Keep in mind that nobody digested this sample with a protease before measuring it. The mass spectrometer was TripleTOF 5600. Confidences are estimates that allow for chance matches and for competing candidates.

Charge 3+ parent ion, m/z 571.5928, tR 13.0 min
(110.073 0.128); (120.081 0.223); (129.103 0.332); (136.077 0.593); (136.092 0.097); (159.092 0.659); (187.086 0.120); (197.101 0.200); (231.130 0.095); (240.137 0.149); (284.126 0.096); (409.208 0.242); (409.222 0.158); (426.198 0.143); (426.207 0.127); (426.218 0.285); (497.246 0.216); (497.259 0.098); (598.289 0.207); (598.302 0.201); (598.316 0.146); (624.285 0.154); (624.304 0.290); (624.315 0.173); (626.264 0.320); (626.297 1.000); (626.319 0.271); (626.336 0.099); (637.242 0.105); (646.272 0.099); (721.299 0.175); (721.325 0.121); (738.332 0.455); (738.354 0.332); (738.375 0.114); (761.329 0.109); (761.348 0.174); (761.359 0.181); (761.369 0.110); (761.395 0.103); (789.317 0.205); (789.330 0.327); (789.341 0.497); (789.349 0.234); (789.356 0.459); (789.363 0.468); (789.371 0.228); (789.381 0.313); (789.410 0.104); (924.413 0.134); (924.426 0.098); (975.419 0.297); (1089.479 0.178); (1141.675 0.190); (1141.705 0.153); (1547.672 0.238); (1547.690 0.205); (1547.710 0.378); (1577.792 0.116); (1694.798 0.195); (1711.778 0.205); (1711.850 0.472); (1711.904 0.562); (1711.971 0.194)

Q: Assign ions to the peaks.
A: 409.208: y3 +KDF, 624.304: y5 +SQ, 738.332: y6 +N, 924.426: y7 +W, 426.207: b4, 497.246: b5 +A, 626.297: b6 +E, 789.356: b7 +Y, 975.419: b8 +W, 1089.479: b9 +N, 1547.690: b13, 721.325: y6-NH3, 197.101: b2-NH3, 598.289: a6, 761.359: a7, 284.126: internal PDA, 120.081: Imm-F, 136.077: Imm-Y, 159.092: Imm-W

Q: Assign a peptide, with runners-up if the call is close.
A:
- GRPDAEYWNSQKDF: 99%

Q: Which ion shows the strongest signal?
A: m/z 626.297 is labelled b6, which refers to the first 6 residues (GRPDAE), charge 1+.

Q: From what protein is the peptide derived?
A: HLA class II histocompatibility antigen, DR beta 5 chain (HLA-DRB5, Q30154), residues 83 to 96.